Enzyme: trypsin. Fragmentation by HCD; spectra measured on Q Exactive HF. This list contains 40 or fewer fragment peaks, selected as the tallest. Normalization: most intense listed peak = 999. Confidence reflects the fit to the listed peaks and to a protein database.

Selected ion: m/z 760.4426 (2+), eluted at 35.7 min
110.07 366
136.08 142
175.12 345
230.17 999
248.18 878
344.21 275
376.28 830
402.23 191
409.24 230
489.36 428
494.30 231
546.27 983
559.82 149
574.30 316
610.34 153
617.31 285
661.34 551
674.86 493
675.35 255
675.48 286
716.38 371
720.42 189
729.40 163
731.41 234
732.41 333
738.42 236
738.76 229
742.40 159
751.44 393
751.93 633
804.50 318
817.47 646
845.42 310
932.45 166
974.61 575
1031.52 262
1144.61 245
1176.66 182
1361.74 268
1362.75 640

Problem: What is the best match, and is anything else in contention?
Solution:
  [TMT6plex]-NSDAVESVLK[TMT6plex] [confident, 99%]

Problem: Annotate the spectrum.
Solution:
230.17 → tag ion
546.27 → b3
376.28 → y1
751.93 → precursor-NH3^2+
974.61 → y7
489.36 → y2
751.44 → precursor-H2O^2+
716.38 → b5
804.50 → y5
845.42 → b6
617.31 → b4
344.21 → b1
1031.52 → b8
1144.61 → b9
1176.66 → y9
932.45 → b7

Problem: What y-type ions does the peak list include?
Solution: y1, y2, y5, y7 and y9.

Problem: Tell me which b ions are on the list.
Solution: b1, b3, b4, b5, b6, b7, b8 and b9.

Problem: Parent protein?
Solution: Crystallin beta-gamma domain containing 1 (Crybg1, D3ZD79), residues 1319 to 1328; it is shared, with other genes numbering 1.